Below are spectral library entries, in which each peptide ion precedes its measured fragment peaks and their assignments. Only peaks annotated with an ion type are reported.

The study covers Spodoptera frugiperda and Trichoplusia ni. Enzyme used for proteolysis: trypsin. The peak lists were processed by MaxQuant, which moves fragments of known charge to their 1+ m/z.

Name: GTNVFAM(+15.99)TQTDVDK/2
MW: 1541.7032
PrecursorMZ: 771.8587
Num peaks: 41
120.081 8 immonium F
129.102 5 y1-H2O
141.066 14 b2-H2O
147.113 7 y1
159.076 8 b2
186.124 26 NV-CO internal
198.087 3 TN-H2O internal
214.119 10 NV internal
216.097 7 TN internal
230.114 3 TQ internal
245.123 2 a3
255.109 40 b3-H2O
256.090 2 b3-NH3
262.140 19 y2
273.120 50 b3
344.193 33 a4
354.177 6 b4-H2O
361.209 10 y3
372.188 20 b4
476.236 13 y4
491.262 2 a5
502.230 5 b5-NH3
519.258 3 b5
573.273 3 b6-NH3
577.284 25 y5
687.328 2 y6-H2O
688.316 5 y6-NH3
705.340 8 y6
788.385 3 y7-H2O
806.388 36 y7
889.430 26 y8-CH4SO
935.422 2 y8-H2O
953.429 32 y8
960.468 58 y9-CH4SO
1006.455 6 y9-H2O
1024.463 75 y9
1107.532 80 y10-CH4SO
1153.519 8 y10-H2O
1171.530 100 y10
1206.609 7 y11-CH4SO
1270.600 10 y11
Chance of being right: 0.99

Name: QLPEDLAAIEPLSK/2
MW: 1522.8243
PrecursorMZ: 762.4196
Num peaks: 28
147.113 3 y1
199.108 10 PE-CO internal
214.155 63 a2
224.140 13 b2-H2O
227.104 18 PE internal
234.145 17 y2
242.149 16 b2
298.176 3 PLS internal
342.130 61 PED internal
427.220 9 EPLS internal
444.282 70 y4
455.215 10 LPED internal
526.251 15 PEDLA internal
555.314 14 y5-H2O
566.248 3 b5-NH3
573.328 19 y5
597.289 18 PEDLAA internal
632.842 4 y12-H2O²⁺
641.847 13 y12²⁺
686.408 15 y6
753.423 5 precursor-H2O²⁺
757.447 30 y7
828.486 35 y8
941.569 19 y9
1056.593 29 y10
1062.557 3 b10-H2O
1185.653 10 y11
1282.694 100 y12
Chance of being right: 0.99

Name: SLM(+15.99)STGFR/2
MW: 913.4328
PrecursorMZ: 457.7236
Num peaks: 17
120.082 2 immonium F
173.129 100 a2
175.120 12 y1
201.124 20 b2
207.082 2 M(+15.99)S-CO internal
217.065 2 M(+15.99)S-H2O internal
235.074 2 M(+15.99)S internal
261.125 2 LM(+15.99) internal
275.143 3 y5-H2O²⁺
284.161 2 b3-CH4SO
379.210 12 y3
462.248 3 y4-H2O
480.256 18 y4
549.281 3 y5-H2O
567.289 81 y5
650.327 95 y6-CH4SO
714.326 70 y6
Chance of being right: 0.98

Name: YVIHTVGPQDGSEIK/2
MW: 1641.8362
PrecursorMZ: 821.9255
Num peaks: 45
129.102 7 y1-H2O
130.086 7 y1-NH3
136.076 10 immonium Y
147.113 16 y1
221.104 2 HT-H2O internal
223.156 7 IH-CO internal
226.120 2 PQ internal
235.144 28 a2
239.113 14 HT internal
251.151 19 IH internal
260.196 18 y2
263.139 39 b2
274.104 2 GSE internal
334.189 3 IHT-H2O internal
352.199 8 IHT internal
395.204 2 HTVG internal
398.168 7 GPQD internal
485.288 14 a4
513.283 28 b4
533.294 35 y5
586.337 2 a5
596.321 12 b5-H2O
614.335 21 b5
648.322 15 y6
695.389 19 b6-H2O
713.398 7 b6
770.423 6 b7
873.435 31 y8
912.441 2 y9-H2O
930.456 96 y9
995.527 3 b9
1029.524 69 y10
1110.560 6 b10
1112.563 7 y11-H2O
1130.567 100 y11
1236.592 3 b12-H2O
1249.622 47 y12-H2O
1250.608 3 y12-NH3
1254.610 3 b12
1267.631 84 y12
1362.706 19 y13-H2O
1365.651 7 b13-H2O
1366.619 3 b13-NH3
1380.717 21 y13
1383.648 13 b13
Chance of being right: 0.99

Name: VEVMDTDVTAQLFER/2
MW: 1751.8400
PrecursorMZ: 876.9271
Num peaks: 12
175.119 11 y1
201.123 19 a2
229.118 100 b2
328.187 45 b3
564.309 14 y4
763.408 14 y6
864.460 65 y7
963.534 49 y8
1078.559 57 y9
1179.603 73 y10
1294.626 79 y11
1425.672 88 y12
Chance of being right: 0.99